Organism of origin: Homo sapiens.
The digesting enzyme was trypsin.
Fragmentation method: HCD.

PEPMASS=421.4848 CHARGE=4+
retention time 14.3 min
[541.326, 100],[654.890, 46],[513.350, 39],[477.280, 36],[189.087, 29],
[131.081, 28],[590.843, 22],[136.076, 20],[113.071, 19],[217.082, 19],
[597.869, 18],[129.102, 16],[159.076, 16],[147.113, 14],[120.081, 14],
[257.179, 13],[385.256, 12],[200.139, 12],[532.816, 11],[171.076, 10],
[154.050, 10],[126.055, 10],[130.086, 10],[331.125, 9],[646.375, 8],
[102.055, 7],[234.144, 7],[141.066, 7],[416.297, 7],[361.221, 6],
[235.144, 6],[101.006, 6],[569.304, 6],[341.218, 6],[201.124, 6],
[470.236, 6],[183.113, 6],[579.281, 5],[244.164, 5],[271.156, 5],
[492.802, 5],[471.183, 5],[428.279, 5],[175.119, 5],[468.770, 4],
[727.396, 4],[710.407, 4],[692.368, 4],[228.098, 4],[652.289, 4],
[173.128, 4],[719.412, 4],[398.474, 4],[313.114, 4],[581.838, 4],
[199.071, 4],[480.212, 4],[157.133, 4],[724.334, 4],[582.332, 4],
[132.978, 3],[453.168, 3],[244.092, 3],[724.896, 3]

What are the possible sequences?
GTSENLPERSVPLRK
Confidence: secure, 99%

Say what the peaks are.
102.055	Imm-E
129.102	y1-H2O+
130.086	y1-NH3+
131.081	a2+
141.066	b2-H2O+
147.113	y1+
159.076	b2+
171.076	internal TS-H2O
189.087	internal TS
199.071	internal SE-H2O
200.139	y3-NH3++
217.082	internal SE
228.098	b3-H2O+
244.092	internal EN
257.179	y4++
313.114	internal SEN-H2O
331.125	internal SEN
361.221	y9+++
416.297	y3+
428.279	y7++
470.236	internal PERS
471.183	b5-H2O+
492.802	y8++
513.350	y4+
532.816	y9-NH3++
541.326	y9++
569.304	internal PERSV
597.869	y10++
646.375	y11-NH3++
654.890	y11++
710.407	y12-H2O++
719.412	y12++

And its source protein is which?
Large neutral amino acids transporter small subunit 3 (SLC43A1, O75387), residues 283 to 297.

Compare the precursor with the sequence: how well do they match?
The calculated m/z equals 421.4851; accordingly, the error equals -0.6 ppm.

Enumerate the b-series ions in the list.
b2.